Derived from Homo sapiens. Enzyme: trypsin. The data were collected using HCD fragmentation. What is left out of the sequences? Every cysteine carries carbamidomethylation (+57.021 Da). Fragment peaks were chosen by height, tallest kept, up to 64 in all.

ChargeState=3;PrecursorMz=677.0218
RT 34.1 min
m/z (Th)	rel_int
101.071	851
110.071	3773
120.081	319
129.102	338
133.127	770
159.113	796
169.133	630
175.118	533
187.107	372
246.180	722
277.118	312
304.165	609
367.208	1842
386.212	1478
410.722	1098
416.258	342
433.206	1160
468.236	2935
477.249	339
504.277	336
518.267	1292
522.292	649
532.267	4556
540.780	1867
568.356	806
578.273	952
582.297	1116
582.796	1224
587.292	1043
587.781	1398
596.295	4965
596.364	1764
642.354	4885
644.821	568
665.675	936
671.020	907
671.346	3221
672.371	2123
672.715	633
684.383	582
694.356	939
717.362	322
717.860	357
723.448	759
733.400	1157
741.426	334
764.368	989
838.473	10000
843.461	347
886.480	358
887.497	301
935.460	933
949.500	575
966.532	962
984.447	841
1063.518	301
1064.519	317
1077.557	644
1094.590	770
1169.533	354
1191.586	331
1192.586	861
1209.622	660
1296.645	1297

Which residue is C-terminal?
Arginine, R.

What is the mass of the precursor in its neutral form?
Take the m/z, subtract 1.00728, multiply what remains by 3, and you get 2028.044 Da.

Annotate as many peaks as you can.
y1 (175.118), y3 (416.258), y5 (642.354), y6 (741.426), y7 (838.473), y8 (966.532), y9 (1094.590), y10 (1209.622), y11 (1296.645), y12++ (717.362), b4 (386.212), b7 (733.400), b7++ (367.208), b8++ (410.722), b9 (935.460), b9++ (468.236), b10 (1063.518), b10++ (532.267), b11 (1191.586), b11++ (596.295), b12++ (644.821), b13++ (694.356), y8-NH3 (949.500), y9-NH3 (1077.557), y10-NH3 (1192.586), b11-H2O++ (587.292), b11-NH3++ (587.781), prec-H2O+++ (671.020), prec-NH3+++ (671.346), imm(Q) (101.071), imm(H) (110.071), y12++ isotope (717.860), b10 isotope (1064.519)

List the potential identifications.
RSAAPLHSDQQPVPEQLR
ID confidence: 0.99

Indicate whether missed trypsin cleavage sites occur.
After R1; 1 in total.

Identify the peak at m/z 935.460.
Identity of m/z 935.460: b9 - the first 9 residues (RSAAPLHSD), charge 1+.

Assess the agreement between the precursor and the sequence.
Theory gives m/z 677.0240; the error is then -3.2 ppm.